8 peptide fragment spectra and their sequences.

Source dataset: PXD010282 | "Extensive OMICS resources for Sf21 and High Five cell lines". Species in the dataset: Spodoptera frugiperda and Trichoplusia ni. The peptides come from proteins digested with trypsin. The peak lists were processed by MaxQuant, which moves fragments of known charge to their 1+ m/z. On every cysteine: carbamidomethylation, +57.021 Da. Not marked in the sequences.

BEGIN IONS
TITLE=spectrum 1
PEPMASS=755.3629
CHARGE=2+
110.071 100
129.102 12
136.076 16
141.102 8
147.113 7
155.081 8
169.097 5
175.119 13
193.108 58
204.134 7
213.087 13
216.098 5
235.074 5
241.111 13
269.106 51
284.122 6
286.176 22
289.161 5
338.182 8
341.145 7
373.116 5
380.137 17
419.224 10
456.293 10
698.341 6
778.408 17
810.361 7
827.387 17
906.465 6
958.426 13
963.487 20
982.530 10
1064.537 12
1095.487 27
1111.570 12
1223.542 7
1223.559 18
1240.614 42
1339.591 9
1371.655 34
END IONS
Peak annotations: 286.176 y3, 982.530 y9, 1111.570 y10, 1240.614 y11, 1371.655 y12, 269.106 b2, 1095.487 b9, 1223.542 b10, 380.137 b3-H2O, 241.111 a2, 155.081 int PG, 213.087 int PD, 341.145 int PDQ, 110.071 imm H
Peptide: HMEESLRPDQPGI selected as M+1, 99%
PTMs: none | Elemental formula: C63H101N19O22S | Share of listed intensity explained: 54% | Protein: Uncharacterized protein LOC118279169 (LOC118279169, A0A9R0DWI0)

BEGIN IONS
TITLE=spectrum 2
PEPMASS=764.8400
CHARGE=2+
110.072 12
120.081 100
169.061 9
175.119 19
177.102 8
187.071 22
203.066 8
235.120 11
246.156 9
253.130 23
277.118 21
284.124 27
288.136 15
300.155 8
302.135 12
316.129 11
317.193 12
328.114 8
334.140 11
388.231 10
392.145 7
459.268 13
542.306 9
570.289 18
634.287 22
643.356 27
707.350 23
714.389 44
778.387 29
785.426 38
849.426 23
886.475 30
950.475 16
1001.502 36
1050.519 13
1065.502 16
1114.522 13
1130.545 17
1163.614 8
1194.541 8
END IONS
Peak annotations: 175.119 y1, 246.156 y2, 317.193 y3, 388.231 y4, 459.268 y5, 707.350 y7, 778.387 y8, 849.426 y9, 950.475 y10, 1065.502 y11, 1194.541 y12, 187.071 b2, 334.140 b3, 542.306 y6-CH4SO, 643.356 y7-CH4SO, 714.389 y8-CH4SO, 785.426 y9-CH4SO, 886.475 y10-CH4SO, 1001.502 y11-CH4SO, 1130.545 y12-CH4SO, 169.061 b2-H2O, 316.129 b3-H2O, 277.118 int FE, 392.145 int FED, 120.081 imm F
Peptide: EGFEDTAATM(+15.99)AAAAR selected as M+1, 99%
PTMs: oxidation on M10 | Elemental formula: C62H98N18O25S | Share of listed intensity explained: 73% | Protein: Autophagy-related protein 2 (LOC118275885, A0A9R0EV58)

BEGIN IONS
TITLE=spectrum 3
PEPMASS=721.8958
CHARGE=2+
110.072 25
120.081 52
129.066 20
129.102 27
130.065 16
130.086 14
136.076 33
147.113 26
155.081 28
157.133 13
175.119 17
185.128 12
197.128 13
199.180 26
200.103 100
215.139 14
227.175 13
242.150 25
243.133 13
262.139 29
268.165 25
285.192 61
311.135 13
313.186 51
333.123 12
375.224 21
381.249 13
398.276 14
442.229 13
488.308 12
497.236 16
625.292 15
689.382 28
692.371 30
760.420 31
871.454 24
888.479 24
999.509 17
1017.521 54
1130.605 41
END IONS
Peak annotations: 147.113 y1, 262.139 y2, 375.224 y3, 488.308 y4, 689.382 y6, 760.420 y7, 888.479 y8, 1017.521 y9, 1130.605 y10, 129.066 b2, 200.103 b3, 313.186 b4, 129.102 y1-H2O, 130.086 y1-NH3, 871.454 y8-NH3, 999.509 y9-H2O, 285.192 a4, 157.133 int AL-CO, 185.128 int AL, 199.180 int LL-CO, 215.139 int LE-CO, 227.175 int LL, 242.150 int GAL, 243.133 int LE, 442.229 int LEQA
Peptide: AGALLEQASNLLDK, 99%
PTMs: none | Elemental formula: C62H107N17O22 | Share of listed intensity explained: 69%

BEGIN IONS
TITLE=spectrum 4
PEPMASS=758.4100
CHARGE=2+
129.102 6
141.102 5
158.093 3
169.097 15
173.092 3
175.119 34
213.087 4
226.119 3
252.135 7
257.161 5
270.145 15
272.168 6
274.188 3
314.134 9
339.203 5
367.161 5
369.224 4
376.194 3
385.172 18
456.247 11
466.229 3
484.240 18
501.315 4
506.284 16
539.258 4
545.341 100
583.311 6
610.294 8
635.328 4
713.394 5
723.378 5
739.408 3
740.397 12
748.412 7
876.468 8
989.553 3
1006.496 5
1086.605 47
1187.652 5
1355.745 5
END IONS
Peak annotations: 175.119 y1, 506.284 y4, 635.328 y5, 748.412 y6, 876.468 y7, 989.553 y8, 1086.605 y9, 1187.652 y10, 1355.745 y12, 158.093 y1-NH3, 252.135 int PAT-H2O, 270.145 int PAT, 339.203 int PLQ
Peptide: SAPATPLQLEPHPR selected as M+2, 99%
PTMs: none | Elemental formula: C67H108N20O20 | Share of listed intensity explained: 37%

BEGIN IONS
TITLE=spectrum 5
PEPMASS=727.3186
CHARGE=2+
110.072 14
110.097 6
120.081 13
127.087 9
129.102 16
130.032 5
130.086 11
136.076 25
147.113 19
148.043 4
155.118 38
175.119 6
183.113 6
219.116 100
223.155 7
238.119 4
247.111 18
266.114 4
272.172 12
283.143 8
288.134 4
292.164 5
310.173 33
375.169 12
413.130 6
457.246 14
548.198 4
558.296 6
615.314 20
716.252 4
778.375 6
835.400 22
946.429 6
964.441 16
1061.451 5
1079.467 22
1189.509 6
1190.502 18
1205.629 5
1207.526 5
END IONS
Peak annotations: 147.113 y1, 310.173 y2, 457.246 y3, 558.296 y4, 615.314 y5, 778.375 y6, 835.400 y7, 964.441 y8, 1079.467 y9, 1207.526 y10, 247.111 b2, 375.169 b3, 129.102 y1-H2O, 130.086 y1-NH3, 292.164 y2-H2O, 946.429 y8-H2O, 1061.451 y9-H2O, 1189.509 y10-H2O, 1190.502 y10-NH3, 183.113 b2-CH4SO, 219.116 a2, 120.081 imm F, 136.076 imm Y
Peptide: M(+15.99)VQN(+0.98)EGYGTFYK, 99%
PTMs: oxidation on M1 and deamidation on N4 | Elemental formula: C65H92N14O22S | Share of listed intensity explained: 74%

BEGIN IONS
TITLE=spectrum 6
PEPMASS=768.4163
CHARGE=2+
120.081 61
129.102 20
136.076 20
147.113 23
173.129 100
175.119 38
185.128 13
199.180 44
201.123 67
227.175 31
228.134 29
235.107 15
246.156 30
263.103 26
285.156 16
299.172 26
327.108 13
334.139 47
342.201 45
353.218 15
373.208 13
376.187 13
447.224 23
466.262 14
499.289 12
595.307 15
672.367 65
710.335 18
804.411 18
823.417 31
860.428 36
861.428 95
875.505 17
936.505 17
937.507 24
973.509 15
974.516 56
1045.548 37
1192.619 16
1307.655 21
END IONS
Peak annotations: 175.119 y1, 246.156 y2, 672.367 y6, 860.428 y8, 973.509 y9, 227.175 b2, 342.201 b3, 1045.548 b10, 199.180 a2, 334.139 int DFA, 376.187 int LDF, 447.224 int LDFA, 120.081 imm F, 861.428 y8+i, 974.516 y9+i
Peptide: LLDFAIGMPSLEAR selected as M+3, 99%
PTMs: none | Elemental formula: C69H113N17O20S | Share of listed intensity explained: 52% | Protein: Uncharacterized protein LOC118264379 (LOC118264379, A0A9R0E9D5)

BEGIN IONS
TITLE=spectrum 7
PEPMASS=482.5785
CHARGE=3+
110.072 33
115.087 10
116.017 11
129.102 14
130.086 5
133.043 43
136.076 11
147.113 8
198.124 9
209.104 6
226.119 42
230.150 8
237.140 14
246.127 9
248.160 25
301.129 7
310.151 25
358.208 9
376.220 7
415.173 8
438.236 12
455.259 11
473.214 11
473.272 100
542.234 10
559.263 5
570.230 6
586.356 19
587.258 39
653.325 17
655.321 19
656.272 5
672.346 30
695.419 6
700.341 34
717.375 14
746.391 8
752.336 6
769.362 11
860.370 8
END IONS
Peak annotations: 147.113 y1, 248.160 y2, 376.220 y3, 473.272 y4, 237.140 y4^2, 586.356 y5, 746.391 y6, 310.151 b3, 473.214 b4, 587.258 b5, 700.341 b6, 860.370 b7, 129.102 y1-H2O, 130.086 y1-NH3, 230.150 y2-H2O, 358.208 y3-H2O, 455.259 y4-H2O, 570.230 b5-NH3, 559.263 a5, 672.346 a6, 198.124 int PQ-CO, 209.104 int AH, 226.119 int PQ, 301.129 int HY, 415.173 int HYN, 110.072 imm H, 133.043 imm C(cam), 136.076 imm Y
Peptide: TAHYNLCLPQTK, 99%
PTMs: only the fixed ones | Elemental formula: C63H100N18O19S | Share of listed intensity explained: 81%

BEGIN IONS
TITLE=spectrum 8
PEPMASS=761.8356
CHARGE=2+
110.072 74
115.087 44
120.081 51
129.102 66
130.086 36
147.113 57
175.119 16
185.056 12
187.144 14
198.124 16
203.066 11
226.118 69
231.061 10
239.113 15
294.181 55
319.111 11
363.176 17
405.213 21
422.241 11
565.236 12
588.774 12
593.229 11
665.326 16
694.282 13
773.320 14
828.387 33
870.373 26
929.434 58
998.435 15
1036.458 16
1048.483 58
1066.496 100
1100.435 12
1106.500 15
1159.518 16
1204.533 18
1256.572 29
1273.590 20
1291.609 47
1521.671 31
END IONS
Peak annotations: 147.113 y1, 294.181 y2, 422.241 y3, 665.326 y5, 828.387 y6, 929.434 y7, 1066.496 y8, 1291.609 y10, 231.061 b2, 593.229 b5, 694.282 b6, 1100.435 b9, 129.102 y1-H2O, 130.086 y1-NH3, 405.213 y3-NH3, 1048.483 y8-H2O, 588.774 y9-H2O^2, 1273.590 y10-H2O, 203.066 a2, 565.236 a5, 198.124 int PQ-CO, 226.118 int PQ, 239.113 int HT, 363.176 int PQH, 110.072 imm H, 120.081 imm F
Peptide: DDPQHTYNEQFK selected as M+1, 99%
PTMs: none | Elemental formula: C66H92N18O24 | Share of listed intensity explained: 76%